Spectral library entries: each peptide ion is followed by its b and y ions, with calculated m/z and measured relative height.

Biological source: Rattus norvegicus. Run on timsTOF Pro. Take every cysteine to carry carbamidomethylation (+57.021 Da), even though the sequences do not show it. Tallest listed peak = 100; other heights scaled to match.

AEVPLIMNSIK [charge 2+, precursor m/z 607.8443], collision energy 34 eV
• (201.087 87%) b2
• (347.229 56%) y3
• (592.312 69%) y5
• (705.396 62%) y6
• (818.480 30%) y7
• (915.533 100%) y8
• (1014.602 80%) y9

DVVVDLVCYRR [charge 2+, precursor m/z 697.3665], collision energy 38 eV
• (215.103 73%) b2
• (314.171 51%) b3
• (528.266 84%) b5
• (641.350 77%) b6
• (654.314 29%) y4
• (753.382 100%) y5
• (866.466 34%) y6
• (981.493 90%) y7
• (1063.513 49%) b9
• (1219.614 49%) b10

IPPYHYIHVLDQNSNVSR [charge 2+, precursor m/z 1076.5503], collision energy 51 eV
• (771.382 100%) b6
• (804.396 41%) y7
• (884.466 88%) b7
• (919.423 78%) y8
• (1032.507 24%) y9
• (1131.575 45%) y10

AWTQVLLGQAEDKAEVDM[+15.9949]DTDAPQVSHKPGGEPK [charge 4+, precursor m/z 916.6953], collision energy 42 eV
• (244.166 23%) y2
• (258.124 79%) b2
• (359.171 26%) b3
• (487.230 20%) b4
• (586.298 33%) b5
• (630.838 50%) y12^2
• (666.357 71%) y13^2
• (699.382 100%) b6
• (712.399 39%) y7
• (723.870 30%) y14^2
• (756.396 63%) b14^2
• (812.466 24%) b7
• (1012.473 57%) y19^2
• (1058.996 28%) b19^2
• (1076.994 29%) y20^2

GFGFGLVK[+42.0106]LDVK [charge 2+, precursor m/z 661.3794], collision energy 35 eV
• (246.181 27%) y2
• (262.119 36%) b3
• (361.208 48%) y3
• (409.187 8%) b4
• (466.208 16%) b5
• (474.292 28%) y4
• (579.293 38%) b6
• (644.398 100%) y5
• (743.466 66%) y6
• (848.466 13%) b8
• (856.550 57%) y7
• (913.572 94%) y8
• (961.551 20%) b9
• (1060.640 47%) y9
• (1076.578 20%) b10
• (1117.662 58%) y10

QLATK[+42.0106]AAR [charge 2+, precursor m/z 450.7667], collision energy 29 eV
• (246.156 32%) y2
• (317.193 96%) y3
• (487.299 4%) y4
• (588.346 44%) y5
• (659.383 100%) y6
• (772.468 18%) y7

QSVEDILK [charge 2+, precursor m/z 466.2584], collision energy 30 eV
• (260.197 42%) y2
• (373.281 67%) y3
• (444.209 41%) b4
• (488.308 64%) y4
• (617.350 59%) y5
• (672.320 46%) b6
• (716.419 100%) y6
• (785.404 22%) b7
• (803.451 61%) y7

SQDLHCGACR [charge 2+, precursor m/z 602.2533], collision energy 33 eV
• (216.098 26%) b2
• (331.125 51%) b3
• (406.187 15%) y3
• (444.209 13%) b4
• (463.208 33%) y4
• (581.268 25%) b5
• (623.239 100%) y5
• (741.298 25%) b6
• (760.298 44%) y6
• (798.320 7%) b7
• (869.357 11%) b8
• (873.382 18%) y7
• (988.409 29%) y8
• (1029.388 10%) b9
• (1116.467 11%) y9

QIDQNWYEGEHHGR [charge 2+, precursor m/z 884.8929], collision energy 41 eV
• (232.140 57%) y2
• (242.150 58%) b2
• (357.177 20%) b3
• (369.199 74%) y3
• (485.235 100%) b4
• (506.258 17%) y4
• (635.301 36%) y5
• (692.322 48%) y6
• (785.358 29%) b6
• (821.365 29%) y7
• (984.428 30%) y8
• (1077.464 65%) b8
• (1170.508 24%) y9
• (1284.550 35%) y10

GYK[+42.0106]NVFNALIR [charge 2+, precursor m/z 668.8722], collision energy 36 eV
• (221.092 19%) b2
• (288.203 31%) y2
• (391.198 82%) b3
• (401.287 11%) y3
• (472.324 28%) y4
• (505.241 18%) b4
• (586.367 45%) y5
• (604.309 45%) b5
• (733.436 100%) y6
• (751.377 9%) b6
• (832.504 33%) y7
• (865.420 4%) b7
• (936.457 15%) b8
• (946.547 44%) y8
• (1049.542 14%) b9
• (1116.652 13%) y9

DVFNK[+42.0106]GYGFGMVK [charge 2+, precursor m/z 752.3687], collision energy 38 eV
• (246.181 16%) y2
• (362.171 9%) b3
• (377.222 12%) y3
• (434.243 22%) y4
• (476.214 32%) b4
• (581.312 6%) y5
• (638.333 79%) y6
• (646.320 37%) b5
• (703.341 4%) b6
• (801.396 34%) y7
• (858.418 100%) y8
• (866.404 9%) b7
• (923.426 16%) b8
• (1028.523 32%) y9
• (1070.494 9%) b9
• (1127.516 7%) b10
• (1142.566 11%) y10
• (1289.635 12%) y11

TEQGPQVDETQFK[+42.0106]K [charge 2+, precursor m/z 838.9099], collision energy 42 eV
• (231.098 16%) b2
• (317.218 18%) y2
• (359.156 27%) b3
• (416.178 63%) b4
• (464.287 69%) y3
• (513.230 22%) b5
• (592.345 15%) y4
• (641.289 13%) b6
• (693.393 30%) y5
• (740.357 37%) b7
• (822.436 16%) y6
• (855.384 31%) b8
• (937.463 100%) y7
• (984.427 8%) b9
• (1036.531 39%) y8
• (1085.475 12%) b10
• (1164.589 9%) y9
• (1213.533 9%) b11
• (1261.642 28%) y10
• (1318.664 28%) y11
• (1360.602 3%) b12
• (1446.722 7%) y12